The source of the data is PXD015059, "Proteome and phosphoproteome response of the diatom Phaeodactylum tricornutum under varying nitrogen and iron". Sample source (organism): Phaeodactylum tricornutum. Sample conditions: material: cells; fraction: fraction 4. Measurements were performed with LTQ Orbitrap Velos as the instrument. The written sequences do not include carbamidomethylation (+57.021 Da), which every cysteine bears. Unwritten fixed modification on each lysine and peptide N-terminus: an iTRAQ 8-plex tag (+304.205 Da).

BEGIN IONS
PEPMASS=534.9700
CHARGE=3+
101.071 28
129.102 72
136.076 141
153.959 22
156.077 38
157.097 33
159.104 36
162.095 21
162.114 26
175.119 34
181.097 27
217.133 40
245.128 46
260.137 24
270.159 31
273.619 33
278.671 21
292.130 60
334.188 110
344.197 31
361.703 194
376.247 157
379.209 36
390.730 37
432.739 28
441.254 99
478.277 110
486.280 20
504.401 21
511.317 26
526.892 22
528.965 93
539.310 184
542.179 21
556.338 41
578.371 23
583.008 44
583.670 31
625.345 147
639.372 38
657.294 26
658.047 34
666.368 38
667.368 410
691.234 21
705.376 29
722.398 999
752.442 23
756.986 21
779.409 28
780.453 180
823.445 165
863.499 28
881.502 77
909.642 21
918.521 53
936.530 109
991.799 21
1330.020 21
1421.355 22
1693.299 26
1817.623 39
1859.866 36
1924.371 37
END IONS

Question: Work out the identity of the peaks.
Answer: [(175.119, "y1"), (379.209, "y3"), (478.277, "y4"), (625.345, "y5"), (722.398, "y6"), (361.703, "y6^2"), (823.445, "y7"), (936.530, "y8"), (376.247, "b1"), (539.310, "b2"), (667.368, "b3"), (780.453, "b4"), (881.502, "b5"), (705.376, "y6-NH3"), (918.521, "y8-H2O"), (863.499, "b5-H2O"), (511.317, "a2"), (639.372, "a3"), (528.965, "p-H2O^3"), (129.102, "int. VG-CO"), (157.097, "int. VG"), (217.133, "int. PF-CO"), (245.128, "int. PF"), (292.130, "int. YQ"), (344.197, "int. PFV"), (101.071, "Q immonium"), (136.076, "Y immonium")]

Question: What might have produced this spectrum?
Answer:
1. AYQLTPFVGFR: 0.99